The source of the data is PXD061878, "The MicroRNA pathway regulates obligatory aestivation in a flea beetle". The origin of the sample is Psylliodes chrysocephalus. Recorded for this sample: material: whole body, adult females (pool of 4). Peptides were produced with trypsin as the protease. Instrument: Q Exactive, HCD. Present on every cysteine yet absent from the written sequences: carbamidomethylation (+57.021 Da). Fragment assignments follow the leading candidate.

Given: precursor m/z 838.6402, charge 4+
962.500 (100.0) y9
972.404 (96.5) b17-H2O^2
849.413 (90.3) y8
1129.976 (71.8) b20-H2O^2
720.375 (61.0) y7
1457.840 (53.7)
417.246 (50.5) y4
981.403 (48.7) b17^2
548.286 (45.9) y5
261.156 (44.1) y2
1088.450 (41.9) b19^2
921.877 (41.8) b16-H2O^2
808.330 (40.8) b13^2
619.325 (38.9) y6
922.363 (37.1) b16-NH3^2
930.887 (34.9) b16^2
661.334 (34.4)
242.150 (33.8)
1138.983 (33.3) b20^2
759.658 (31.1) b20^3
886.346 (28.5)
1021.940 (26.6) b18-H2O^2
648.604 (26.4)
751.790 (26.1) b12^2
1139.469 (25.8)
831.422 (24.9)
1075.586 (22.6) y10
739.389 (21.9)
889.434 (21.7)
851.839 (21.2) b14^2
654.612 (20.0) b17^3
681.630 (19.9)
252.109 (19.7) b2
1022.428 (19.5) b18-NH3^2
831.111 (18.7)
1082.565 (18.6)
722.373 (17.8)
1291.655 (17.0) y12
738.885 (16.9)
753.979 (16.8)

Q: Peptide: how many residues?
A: 30 residues in total.

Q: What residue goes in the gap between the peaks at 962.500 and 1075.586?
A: The residue mass of leucine or isoleucine (L/I) is 113.084, which matches the gap of 113.086.

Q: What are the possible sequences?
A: NHEGNIFDCHDYLSSATVDTLLETAMGVNK
Assignment confidence: confident

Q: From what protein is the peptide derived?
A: Cytochrome P450 (PSYICH_LOCUS4892, A0A9P0CI13), residues 181 to 210.